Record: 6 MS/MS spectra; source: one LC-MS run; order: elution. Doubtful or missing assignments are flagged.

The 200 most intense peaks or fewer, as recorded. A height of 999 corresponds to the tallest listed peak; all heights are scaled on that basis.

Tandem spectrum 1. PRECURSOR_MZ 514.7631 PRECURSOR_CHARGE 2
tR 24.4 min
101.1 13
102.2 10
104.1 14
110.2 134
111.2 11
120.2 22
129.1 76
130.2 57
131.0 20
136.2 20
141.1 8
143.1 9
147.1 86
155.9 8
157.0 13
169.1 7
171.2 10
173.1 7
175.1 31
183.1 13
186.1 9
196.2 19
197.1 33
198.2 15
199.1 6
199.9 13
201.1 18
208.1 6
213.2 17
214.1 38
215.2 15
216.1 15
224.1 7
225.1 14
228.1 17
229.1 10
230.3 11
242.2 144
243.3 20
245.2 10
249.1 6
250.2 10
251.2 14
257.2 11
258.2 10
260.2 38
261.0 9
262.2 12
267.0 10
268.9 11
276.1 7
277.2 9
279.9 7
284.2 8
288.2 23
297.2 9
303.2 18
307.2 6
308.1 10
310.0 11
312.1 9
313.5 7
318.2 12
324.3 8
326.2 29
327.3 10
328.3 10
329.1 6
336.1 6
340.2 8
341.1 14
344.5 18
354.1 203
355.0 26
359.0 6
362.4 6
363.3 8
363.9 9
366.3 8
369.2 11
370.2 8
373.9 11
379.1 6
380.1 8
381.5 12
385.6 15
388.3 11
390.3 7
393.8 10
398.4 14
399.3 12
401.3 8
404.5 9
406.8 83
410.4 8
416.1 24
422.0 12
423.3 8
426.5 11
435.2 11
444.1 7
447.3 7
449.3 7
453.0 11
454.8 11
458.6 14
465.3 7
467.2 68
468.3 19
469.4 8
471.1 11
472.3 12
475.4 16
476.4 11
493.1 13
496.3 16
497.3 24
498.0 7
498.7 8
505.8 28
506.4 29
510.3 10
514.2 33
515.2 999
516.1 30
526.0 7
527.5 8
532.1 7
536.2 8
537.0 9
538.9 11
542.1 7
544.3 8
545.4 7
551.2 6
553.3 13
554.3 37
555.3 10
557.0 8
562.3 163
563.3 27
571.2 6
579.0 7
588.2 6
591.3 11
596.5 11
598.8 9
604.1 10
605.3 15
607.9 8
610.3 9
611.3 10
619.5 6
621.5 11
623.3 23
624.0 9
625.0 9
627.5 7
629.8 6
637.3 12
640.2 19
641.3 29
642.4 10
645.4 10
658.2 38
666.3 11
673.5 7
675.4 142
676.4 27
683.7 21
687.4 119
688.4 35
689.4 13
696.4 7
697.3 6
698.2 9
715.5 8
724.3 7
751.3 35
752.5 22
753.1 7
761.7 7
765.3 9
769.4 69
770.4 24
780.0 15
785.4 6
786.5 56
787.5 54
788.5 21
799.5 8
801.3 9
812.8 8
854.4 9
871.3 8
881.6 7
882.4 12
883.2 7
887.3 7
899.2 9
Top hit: [Formyl]-GMHISSQIK [probable, 85%]
From protein: Titin (TTN, Q8WZ42) | Residues: 784-792
Peak assignments:
imm. M 104.1
imm. H 110.2
y1-18 129.1
y1 147.1
y2-18 242.2
y2 260.2
a3 326.2
b3-18 336.1
b3 354.1
b3 iso1 355.0
y3 388.3
y7^2 406.8
b4 467.2
b4 iso1 468.3
y4 475.4
p-18^2 505.8
b5-18 536.2
b5 554.3
b5 iso1 555.3
y5 562.3
y5 iso1 563.3
b6-18 623.3
b6 641.3
b6 iso1 642.4
y6 675.4
y6 iso1 676.4
b7-18 751.3
b7-18 iso1 752.5
b7 769.4
b7 iso1 770.4
b8 882.4
b8 iso1 883.2

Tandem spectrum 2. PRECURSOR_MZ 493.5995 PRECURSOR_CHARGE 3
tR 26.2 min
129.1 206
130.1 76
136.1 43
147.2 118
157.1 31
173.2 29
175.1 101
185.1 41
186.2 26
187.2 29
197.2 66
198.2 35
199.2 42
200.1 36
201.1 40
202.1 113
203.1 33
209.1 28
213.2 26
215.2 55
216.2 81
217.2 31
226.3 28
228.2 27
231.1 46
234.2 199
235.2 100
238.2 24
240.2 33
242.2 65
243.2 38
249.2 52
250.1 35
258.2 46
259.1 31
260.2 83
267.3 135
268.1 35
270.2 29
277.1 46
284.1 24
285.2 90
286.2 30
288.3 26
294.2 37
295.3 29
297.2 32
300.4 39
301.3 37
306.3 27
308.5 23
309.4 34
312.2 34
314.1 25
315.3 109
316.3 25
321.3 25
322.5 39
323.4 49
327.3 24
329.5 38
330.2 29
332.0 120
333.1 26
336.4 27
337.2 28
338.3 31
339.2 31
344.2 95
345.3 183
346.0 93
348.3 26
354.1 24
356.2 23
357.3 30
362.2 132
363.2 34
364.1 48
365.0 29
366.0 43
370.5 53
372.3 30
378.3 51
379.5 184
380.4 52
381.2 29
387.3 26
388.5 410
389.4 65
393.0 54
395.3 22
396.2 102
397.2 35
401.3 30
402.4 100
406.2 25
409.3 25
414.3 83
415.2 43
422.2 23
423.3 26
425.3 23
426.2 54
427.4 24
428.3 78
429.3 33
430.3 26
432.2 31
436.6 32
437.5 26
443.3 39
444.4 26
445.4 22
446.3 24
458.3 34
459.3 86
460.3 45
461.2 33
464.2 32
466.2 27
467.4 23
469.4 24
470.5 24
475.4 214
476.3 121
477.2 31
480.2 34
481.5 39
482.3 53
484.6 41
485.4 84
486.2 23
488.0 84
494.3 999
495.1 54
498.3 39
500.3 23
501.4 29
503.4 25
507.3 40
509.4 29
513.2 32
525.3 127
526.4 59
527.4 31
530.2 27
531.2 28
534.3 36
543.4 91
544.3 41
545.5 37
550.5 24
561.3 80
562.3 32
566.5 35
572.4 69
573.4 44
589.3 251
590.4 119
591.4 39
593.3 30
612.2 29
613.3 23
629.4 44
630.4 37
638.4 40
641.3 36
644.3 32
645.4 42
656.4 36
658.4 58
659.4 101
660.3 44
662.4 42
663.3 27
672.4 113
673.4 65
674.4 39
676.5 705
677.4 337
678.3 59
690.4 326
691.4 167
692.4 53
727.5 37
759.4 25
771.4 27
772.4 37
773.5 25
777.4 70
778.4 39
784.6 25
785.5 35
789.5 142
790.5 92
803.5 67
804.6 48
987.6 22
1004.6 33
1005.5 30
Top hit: KK[Formyl]EFEISNLQSK [uncertain, 40%] / K[Formyl]KEFEISNLQSK [uncertain, 40%] / [Formyl]-KKEFEISNLQSK [outside chance, 5%]
From protein: Myosin-2 (MYH2, Q9UKX2) | Residues: 1088-1099
Peak assignments (first sequence):
y1-18 129.1
y1 147.2
y2-18 216.2
y2 234.2
b2-18 267.3
b2 285.2
y3-18 344.2
y3-17 345.3
y3 362.2
y3 iso1 363.2
b3-18 396.2
b6^2 402.4
b3 414.3
y4 475.4
b4-18 543.4
b4 561.3
b4 iso1 562.3
y5-17 572.4
y5 589.3
y5 iso1 590.4
y6-17 659.4
y6-17 iso1 660.3
b5-18 672.4
y6 676.5
y6 iso1 677.4
b5 690.4
b5 iso1 691.4
y7 789.5
y7 iso1 790.5
b6 803.5
b8 1004.6

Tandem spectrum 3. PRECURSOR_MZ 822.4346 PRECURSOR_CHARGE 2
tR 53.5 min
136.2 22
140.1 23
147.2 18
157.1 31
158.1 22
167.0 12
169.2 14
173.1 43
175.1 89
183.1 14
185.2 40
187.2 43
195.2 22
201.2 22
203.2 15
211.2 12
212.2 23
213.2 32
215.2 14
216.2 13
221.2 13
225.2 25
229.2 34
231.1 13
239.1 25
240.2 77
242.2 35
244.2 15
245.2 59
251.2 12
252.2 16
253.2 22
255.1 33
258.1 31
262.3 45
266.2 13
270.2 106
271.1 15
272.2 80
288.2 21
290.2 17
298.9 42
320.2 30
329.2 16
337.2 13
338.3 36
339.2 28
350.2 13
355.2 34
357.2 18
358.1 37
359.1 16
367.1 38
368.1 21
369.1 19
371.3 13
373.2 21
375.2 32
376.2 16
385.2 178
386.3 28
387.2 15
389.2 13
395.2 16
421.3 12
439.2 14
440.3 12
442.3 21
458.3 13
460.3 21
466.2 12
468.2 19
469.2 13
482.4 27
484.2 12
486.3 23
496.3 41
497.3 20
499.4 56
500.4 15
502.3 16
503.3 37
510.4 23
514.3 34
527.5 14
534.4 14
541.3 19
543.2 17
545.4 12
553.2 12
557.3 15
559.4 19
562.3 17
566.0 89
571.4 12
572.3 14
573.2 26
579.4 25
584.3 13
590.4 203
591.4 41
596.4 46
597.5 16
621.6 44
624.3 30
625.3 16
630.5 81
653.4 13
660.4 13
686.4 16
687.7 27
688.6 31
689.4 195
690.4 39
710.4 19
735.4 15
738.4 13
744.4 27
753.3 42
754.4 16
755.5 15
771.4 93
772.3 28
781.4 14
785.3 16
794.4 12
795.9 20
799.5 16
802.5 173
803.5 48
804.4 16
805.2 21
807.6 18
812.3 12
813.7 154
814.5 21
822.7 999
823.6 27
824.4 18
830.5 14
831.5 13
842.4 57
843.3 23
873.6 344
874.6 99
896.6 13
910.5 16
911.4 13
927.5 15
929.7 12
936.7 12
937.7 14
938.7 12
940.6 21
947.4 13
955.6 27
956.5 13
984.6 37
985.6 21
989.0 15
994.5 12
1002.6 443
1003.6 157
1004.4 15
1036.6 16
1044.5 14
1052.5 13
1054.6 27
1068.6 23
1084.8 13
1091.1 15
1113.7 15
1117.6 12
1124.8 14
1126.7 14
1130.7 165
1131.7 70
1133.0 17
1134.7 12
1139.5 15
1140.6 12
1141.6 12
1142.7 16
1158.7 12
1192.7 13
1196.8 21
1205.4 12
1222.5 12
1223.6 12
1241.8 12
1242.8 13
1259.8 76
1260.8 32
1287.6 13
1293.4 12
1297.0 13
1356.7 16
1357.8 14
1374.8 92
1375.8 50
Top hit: [Formyl]-QLDEKEALVSQLSR [probable, 85%]
From protein: Myosin-2 (MYH2, Q9UKX2) | Residues: 1296-1309
Peak assignments:
b1 157.1
y1 175.1
a2 242.2
y2-18 244.2
y2-17 245.2
b2-18 252.2
b2-17 253.2
y2 262.3
b2 270.2
b3-18 367.1
y3 375.2
b3 385.2
b3 iso1 386.3
b4-18 496.3
y4 503.3
b4 514.3
y10^2 566.0
y5 590.4
y5 iso1 591.4
y11-18^2 621.6
b5-18 624.3
y11^2 630.5
y6 689.4
y6 iso1 690.4
b6-18 753.3
b6 771.4
b6 iso1 772.3
y7 802.5
y7 iso1 803.5
p-18^2 813.7
b7 842.4
b7 iso1 843.3
y8 873.6
y8 iso1 874.6
y9-18 984.6
y9 1002.6
y9 iso1 1003.6
b9-18 1036.6
b9 1054.6
y10 1130.7
y10 iso1 1131.7
b10 1141.6
y11 1259.8
y11 iso1 1260.8
y12-18 1356.7
y12-18 iso1 1357.8
y12 1374.8
y12 iso1 1375.8

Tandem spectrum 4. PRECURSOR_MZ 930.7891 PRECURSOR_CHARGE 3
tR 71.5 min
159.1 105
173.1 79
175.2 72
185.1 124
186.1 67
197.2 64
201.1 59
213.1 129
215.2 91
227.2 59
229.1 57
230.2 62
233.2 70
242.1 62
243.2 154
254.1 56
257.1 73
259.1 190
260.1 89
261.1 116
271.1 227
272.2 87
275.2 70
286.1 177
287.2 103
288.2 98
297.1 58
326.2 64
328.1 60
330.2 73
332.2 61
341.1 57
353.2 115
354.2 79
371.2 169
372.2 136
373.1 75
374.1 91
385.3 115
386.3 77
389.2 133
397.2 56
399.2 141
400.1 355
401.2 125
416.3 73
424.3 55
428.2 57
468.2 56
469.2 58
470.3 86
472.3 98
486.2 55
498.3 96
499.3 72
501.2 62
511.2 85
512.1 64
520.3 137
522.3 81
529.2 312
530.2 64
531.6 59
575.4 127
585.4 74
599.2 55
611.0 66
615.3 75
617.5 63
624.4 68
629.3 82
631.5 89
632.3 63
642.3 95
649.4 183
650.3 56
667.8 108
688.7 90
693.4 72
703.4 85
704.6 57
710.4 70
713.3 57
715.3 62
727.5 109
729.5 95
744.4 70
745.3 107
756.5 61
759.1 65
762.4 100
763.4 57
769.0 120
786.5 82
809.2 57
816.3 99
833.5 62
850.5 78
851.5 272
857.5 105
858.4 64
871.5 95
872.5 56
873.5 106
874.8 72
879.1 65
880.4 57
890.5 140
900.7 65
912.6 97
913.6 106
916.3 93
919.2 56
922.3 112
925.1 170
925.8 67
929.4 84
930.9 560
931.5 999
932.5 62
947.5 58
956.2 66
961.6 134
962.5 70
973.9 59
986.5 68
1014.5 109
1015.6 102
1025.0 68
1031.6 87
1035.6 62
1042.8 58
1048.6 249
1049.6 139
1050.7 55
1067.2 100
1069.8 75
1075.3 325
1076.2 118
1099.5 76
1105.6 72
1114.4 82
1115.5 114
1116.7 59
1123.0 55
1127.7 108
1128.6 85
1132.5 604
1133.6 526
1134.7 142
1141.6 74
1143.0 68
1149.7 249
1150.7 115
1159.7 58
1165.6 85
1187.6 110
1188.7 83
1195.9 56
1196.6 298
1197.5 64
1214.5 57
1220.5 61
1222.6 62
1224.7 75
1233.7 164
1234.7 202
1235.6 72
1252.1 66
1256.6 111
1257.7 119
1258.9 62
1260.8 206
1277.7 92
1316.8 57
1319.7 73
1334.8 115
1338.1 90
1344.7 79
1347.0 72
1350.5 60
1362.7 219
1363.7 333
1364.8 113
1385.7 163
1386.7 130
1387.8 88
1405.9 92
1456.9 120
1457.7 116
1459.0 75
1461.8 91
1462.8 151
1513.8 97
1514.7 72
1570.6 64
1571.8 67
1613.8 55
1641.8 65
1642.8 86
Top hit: [Formyl]-ELEEISERLEEAGGATSAQIEMNKK [probable, 90%]
Peak assignments:
a2 243.2
b2 271.1
y2 275.2
y3-18 371.2
y3 389.2
b3 400.1
b3 iso1 401.2
b4-18 511.2
y4 520.3
b4 529.2
b4 iso1 530.2
b5 642.3
y5 649.4
y5 iso1 650.3
y14^2 703.4
y6-18 744.4
y6 762.4
y6 iso1 763.4
y7-17 873.5
y7 890.5
y8 961.6
y8 iso1 962.5
b8 1014.5
y19^2 or y9-17 1031.6
y9 1048.6
y9 iso1 1049.6
y20^2 1075.3
y10 1149.7
y10 iso1 1150.7
b10 1256.6
y23^2 1260.8
y12 1277.7
y13 1334.8
b11 1385.7
b11 iso1 1386.7
b15 1641.8

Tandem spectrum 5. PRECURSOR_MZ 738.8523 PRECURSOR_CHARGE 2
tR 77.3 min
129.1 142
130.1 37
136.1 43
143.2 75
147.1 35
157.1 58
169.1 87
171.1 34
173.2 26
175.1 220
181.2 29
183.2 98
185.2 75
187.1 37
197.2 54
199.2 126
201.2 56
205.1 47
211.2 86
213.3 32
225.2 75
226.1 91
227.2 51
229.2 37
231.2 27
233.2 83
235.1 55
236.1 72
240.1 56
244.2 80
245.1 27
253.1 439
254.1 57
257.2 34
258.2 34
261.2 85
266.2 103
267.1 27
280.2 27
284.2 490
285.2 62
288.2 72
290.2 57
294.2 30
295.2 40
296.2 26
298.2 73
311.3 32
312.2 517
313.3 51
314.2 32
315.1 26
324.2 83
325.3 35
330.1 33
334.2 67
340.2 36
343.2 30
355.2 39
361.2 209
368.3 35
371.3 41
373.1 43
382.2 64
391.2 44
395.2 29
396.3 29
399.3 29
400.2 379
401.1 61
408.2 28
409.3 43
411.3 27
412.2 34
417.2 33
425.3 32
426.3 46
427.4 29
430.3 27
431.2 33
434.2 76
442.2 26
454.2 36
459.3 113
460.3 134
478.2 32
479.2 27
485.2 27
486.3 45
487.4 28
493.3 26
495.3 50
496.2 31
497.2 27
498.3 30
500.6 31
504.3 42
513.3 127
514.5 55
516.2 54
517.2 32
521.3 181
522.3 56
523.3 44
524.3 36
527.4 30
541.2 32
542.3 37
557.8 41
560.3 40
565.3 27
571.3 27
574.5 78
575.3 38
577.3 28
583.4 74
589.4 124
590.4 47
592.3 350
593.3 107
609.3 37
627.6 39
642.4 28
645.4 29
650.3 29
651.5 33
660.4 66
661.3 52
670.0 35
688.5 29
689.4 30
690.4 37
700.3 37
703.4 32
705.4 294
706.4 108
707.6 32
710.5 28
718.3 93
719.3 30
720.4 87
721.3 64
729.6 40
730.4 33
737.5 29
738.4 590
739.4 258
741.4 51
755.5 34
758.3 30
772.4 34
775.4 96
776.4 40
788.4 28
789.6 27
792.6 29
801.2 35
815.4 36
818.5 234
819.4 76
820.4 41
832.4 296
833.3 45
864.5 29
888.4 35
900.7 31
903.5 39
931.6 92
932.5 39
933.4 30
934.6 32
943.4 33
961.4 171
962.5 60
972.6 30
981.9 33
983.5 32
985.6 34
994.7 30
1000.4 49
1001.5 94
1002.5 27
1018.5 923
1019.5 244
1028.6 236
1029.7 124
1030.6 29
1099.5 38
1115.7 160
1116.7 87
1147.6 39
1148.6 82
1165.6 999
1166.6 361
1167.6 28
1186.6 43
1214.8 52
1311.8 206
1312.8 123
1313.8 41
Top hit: [Formyl]-IGIFGENEEVADR [probable, 90%]
From protein: Sarcoplasmic/endoplasmic reticulum calcium ATPase 1 (ATP2A1, O14983) | Residues: 639-651
Peak assignments:
a2 171.1
y1 175.1
b2 199.2
a3 284.2
y2 290.2
b3-18 294.2
b3 312.2
y3-18 343.2
y3 361.2
a4 431.2
b4 459.3
y4 460.3
b5-18 498.3
b5 516.2
y5-18 571.3
y5 589.4
y5 iso1 590.4
b6 645.4
y6-18 700.3
y6 718.3
y6 iso1 719.3
y7 832.4
y7 iso1 833.3
b8 888.4
y8-18 943.4
y8 961.4
y8 iso1 962.5
y9-17 1001.5
y9-17 iso1 1002.5
y9 1018.5
y9 iso1 1019.5
b10-17 1099.5
y10-18 1147.6
y10-17 1148.6
y10 1165.6
y10 iso1 1166.6

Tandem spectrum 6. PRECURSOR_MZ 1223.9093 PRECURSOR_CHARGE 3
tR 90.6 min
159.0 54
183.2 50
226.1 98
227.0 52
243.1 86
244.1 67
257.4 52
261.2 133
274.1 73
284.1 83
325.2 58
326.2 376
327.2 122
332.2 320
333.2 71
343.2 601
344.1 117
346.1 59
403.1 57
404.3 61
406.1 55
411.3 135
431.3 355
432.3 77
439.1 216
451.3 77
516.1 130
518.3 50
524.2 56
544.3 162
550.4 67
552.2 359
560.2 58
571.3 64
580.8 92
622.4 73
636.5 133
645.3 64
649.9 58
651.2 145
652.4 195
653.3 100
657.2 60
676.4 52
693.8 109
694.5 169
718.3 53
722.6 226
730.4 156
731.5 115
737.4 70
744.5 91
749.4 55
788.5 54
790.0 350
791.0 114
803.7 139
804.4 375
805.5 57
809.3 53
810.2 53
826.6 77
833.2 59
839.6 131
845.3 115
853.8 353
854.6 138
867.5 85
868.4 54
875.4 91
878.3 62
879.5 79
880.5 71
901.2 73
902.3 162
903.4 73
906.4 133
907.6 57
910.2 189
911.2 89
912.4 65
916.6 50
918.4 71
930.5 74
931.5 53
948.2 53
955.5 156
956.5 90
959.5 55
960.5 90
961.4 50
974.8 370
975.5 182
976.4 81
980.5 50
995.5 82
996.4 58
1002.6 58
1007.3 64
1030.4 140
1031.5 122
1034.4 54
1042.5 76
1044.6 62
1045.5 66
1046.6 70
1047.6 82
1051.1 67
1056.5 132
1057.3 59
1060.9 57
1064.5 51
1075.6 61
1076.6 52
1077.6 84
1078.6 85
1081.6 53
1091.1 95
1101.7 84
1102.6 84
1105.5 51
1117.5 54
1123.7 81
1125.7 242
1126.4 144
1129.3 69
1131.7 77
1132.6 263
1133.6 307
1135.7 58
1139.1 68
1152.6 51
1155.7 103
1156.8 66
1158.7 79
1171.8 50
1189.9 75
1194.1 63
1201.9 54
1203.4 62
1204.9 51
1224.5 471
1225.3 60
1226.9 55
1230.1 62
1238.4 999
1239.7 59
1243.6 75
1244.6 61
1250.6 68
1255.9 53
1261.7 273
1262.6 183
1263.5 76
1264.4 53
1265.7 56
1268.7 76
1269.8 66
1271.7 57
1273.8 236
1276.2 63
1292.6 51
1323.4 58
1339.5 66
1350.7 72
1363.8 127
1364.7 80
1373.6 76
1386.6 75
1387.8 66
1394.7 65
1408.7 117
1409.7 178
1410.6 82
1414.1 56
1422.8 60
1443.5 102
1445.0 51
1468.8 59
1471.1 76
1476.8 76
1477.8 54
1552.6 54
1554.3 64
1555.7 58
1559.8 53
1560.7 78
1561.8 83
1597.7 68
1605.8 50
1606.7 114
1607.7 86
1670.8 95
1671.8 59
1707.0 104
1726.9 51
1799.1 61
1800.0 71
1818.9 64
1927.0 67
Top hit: WRPPDHIGAAGLDGYVLEYC[Trioxidation]FEGTEDWIVANK [probable, 85%]
Peak assignments:
y2-18 243.1
y2 261.2
b2-18 325.2
b2-17 326.2
y3 332.2
b2 343.2
y4 431.3
y4 iso1 432.3
b9^2 516.1
y5 544.3
b12^2 636.5
b5 652.4
b5 iso1 653.3
b13^2 693.8
b14^2 722.6
y6 730.4
b16^2 853.8
b17^2 910.2
b8 959.5
b18^2 974.8
b9 1030.4
b19^2 1056.5
y9 1075.6
y9 iso1 1076.6
y29^3 1077.6
b10 1101.7
y10 1132.6
y19-18^2 1133.6
b11 1158.7
y11 1261.7
y11 iso1 1262.6
b12 1271.7
b13 1386.6
b13 iso1 1387.8
y12 1408.7
b15 or y29-18^2 1606.7
b17 1818.9

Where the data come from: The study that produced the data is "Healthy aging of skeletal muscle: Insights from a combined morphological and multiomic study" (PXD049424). Species: Homo sapiens. The sample: material: skeletal muscle biopsy; clinical group: healthy (no neuromuscular disorder); extract: whole tissue protein lysate, tryptic digest. Peptides were produced with trypsin as the protease. Instrument: Orbitrap Fusion Lumos; fragmentation: HCD. Fragment masses are of low resolution, good to about 0.5 m/z.